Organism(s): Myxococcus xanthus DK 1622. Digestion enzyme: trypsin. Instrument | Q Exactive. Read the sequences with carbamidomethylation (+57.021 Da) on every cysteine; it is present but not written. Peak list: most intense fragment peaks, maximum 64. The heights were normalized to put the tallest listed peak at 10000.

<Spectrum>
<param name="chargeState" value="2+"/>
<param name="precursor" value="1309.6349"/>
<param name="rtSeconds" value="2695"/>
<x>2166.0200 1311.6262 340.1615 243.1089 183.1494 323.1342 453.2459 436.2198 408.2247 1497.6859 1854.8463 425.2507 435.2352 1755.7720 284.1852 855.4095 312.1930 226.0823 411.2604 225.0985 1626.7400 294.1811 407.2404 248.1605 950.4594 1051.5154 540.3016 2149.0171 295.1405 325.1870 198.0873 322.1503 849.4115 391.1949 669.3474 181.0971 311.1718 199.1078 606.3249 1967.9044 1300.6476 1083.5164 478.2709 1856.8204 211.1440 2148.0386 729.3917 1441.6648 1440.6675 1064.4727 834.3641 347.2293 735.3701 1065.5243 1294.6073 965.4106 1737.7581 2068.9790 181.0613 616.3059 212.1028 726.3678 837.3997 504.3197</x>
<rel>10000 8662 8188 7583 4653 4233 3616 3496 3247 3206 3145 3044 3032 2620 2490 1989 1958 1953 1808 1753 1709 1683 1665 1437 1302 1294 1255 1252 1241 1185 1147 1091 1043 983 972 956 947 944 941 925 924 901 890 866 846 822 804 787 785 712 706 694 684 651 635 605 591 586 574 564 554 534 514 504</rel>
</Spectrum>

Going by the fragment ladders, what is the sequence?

The precursor has m/z 1309.6349 and charge 2+, which gives a neutral mass of 2617.255 Da.

y series from the C-terminal end, starting value H2O + H+ (19.018):
y2 248.1605: +229.1427 = a gap, perhaps K + T
y3 347.2293: +99.0688 = V
y4 478.2709: +131.0416 = M
y5 606.3249: +128.0540 = Q
y6 735.3701: +129.0452 = E
y7 849.4115: +114.0414 = N
y8 950.4594: +101.0479 = T
y9 1051.5154: +101.0560 = T
y11 1311.6262: +260.1108 = a gap, perhaps L/I + M(+15.99), or P + Y
y12 1440.6675: +129.0413 = E
y13 1497.6859: +57.0184 = G
y14 1626.7400: +129.0541 = E
y15 1755.7720: +129.0320 = E
y16 1854.8463: +99.0743 = V
y18 2068.9790: +214.1327 = a gap, perhaps L/I + T
y19 2166.0200: +97.0410 = P
Difference between MH+ and the last y ion: 452.24 = a gap of unknown composition

b ions read from the N-terminal end; the starting point is a proton (1.007):
b2 243.1089: +242.1016 = a gap, perhaps N + Q
b3 340.1615: +97.0526 = P
b4 453.2459: +113.0844 = L/I

Together the steps give <gap 242.1016>PLP<gap 214.1327>VEEGE<gap 260.1108>TTNEQMV<gap 229.1427>, with each open stretch written as its mass. Mass does not tell L from I, so L stands for either.

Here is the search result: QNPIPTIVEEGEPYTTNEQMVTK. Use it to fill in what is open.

242.1016 = QN (calculated 242.102)
214.1327 = TI (calculated 214.132)
260.1108 = PY (calculated 260.116)
229.1427 = TK (calculated 229.143)
Peptide mass: 2617.258 Da (calculated).

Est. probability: 99%
Fragment matches: {"y2": 248.1605, "y3": 347.2293, "y4": 478.2709, "y5": 606.3249, "y6": 735.3701, "y7": 849.4115, "y8": 950.4594, "y9": 1051.5154, "y11": 1311.6262, "y12": 1440.6675, "y13": 1497.6859, "y14": 1626.7400, "y15": 1755.7720, "y16": 1854.8463, "y17": 1967.9044, "y18": 2068.9790, "y19": 2166.0200, "y19^2": 1083.5164, "b2": 243.1089, "b3": 340.1615, "b4": 453.2459, "y11-17": 1294.6073, "y15-18": 1737.7581, "y19-18": 2148.0386, "y19-17": 2149.0171, "b2-18": 225.0985, "b2-17": 226.0823, "b3-18": 322.1503, "b3-17": 323.1342, "b4-18": 435.2352, "b4-17": 436.2198, "a4": 425.2507, "internal-PT-18": 181.0971, "internal-PI-28": 183.1494, "internal-PT": 199.1078, "internal-PI": 211.1440, "internal-NP": 212.1028, "internal-IPT-18": 294.1811, "internal-IPT": 312.1930, "internal-NPI": 325.1870, "internal-PTIV": 411.2604, "internal-PTIVE": 540.3016, "internal-PTIVEE": 669.3474, "y12 13C": 1441.6648}